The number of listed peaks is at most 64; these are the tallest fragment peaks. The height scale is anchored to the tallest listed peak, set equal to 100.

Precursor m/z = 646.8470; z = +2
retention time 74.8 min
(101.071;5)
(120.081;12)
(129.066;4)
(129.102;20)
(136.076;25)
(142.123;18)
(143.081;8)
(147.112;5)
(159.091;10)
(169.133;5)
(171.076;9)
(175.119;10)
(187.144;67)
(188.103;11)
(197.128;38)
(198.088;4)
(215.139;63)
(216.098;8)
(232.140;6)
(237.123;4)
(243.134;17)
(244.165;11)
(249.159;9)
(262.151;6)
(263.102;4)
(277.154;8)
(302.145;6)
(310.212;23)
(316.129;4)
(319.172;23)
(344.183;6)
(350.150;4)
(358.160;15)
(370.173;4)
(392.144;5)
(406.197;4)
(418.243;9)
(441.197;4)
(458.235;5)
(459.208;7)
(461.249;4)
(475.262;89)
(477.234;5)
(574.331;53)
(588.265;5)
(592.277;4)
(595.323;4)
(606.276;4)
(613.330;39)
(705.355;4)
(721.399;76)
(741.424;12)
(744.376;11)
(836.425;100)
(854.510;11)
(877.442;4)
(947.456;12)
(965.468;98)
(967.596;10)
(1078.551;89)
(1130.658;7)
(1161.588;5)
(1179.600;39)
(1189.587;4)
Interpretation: ITLEDFVGVSGR
ID confidence: 99%
Modifications: none
Monoisotopic mass: 1291.6772 Da
Matched intensity: 74%
Cleavages seen: 11 of 11
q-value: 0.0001
Protein: Acetyltransferase RfbO, CysE/LacA/LpxA/NodL family (VC_0252, H9L4Q4)
Residues: 79-90
Species: Vibrio cholerae
Order taken from the database: none
Assigned peaks: {"y1 +R": 175.119, "y2 +G": 232.140, "y3 +S": 319.172, "y4 +V": 418.243, "y5 +G": 475.262, "y6 +V": 574.331, "y7 +F": 721.399, "y8 +D": 836.425, "y9 +E": 965.468, "y10 +L": 1078.551, "y11 +T": 1179.600, "b2 +IT": 215.139, "y3-17": 302.145, "y5-17": 458.235, "y9-18": 947.456, "y11-18": 1161.588, "b2-18": 197.128, "b3-18": 310.212, "a2": 187.144, "internal LE": 243.134, "internal DF": 263.102, "internal TLE": 344.183, "internal LED": 358.160, "internal EDF": 392.144, "internal TLED": 459.208, "imm F": 120.081}

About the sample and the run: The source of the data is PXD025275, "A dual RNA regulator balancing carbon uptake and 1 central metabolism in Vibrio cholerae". Sample source (organism): Vibrio cholerae O1 biovar El Tor str. N16961. Conditions of this sample: material: cell lysate immunoprecipitate; genotype: wild type with empty vector control; treatment: anti-FLAG pull-down; medium: LB; time: mid-log phase. Peptides were generated by digestion with trypsin. Setup: Q Exactive Plus, HCD.